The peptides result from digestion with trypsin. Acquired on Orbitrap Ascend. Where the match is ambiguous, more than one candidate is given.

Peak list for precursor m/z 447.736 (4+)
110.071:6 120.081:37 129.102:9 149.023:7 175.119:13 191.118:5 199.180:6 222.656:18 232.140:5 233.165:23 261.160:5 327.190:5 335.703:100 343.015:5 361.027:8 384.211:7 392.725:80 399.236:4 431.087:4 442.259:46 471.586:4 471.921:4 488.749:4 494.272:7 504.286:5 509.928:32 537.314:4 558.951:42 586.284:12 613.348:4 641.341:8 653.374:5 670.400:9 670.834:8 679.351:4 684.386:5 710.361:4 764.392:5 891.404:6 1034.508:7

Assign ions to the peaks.
110.071 Imm-H, 120.081 Imm-F, 175.119 y1, 222.656 y3++, 233.165 a2, 261.160 b2, 327.190 y5-NH3++, 335.703 y5++, 384.211 y6-NH3++, 392.725 y6++, 399.236 EIR internal, 442.259 y7++, 471.586 y11+++, 471.921 y11+++ isotope, 494.272 DKIH internal, 504.286 b4, 509.928 y12+++, 558.951 y13+++, 586.284 y9++, 653.374 y5-NH3, 670.400 y5, 764.392 y12++, 1034.508 y8

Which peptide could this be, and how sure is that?
LFDKIHC[Trioxidation]VNPEIRR, probability 0.90

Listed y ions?
y1, y3, y5, y6, y7, y8, y9, y11, y12 and y13.

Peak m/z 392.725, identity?
The annotation at m/z 392.725 is y6++, which stands for the last 6 residues (NPEIRR), charge 2+.

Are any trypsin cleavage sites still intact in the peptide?
Yes: after K4 and R13 (2 in all).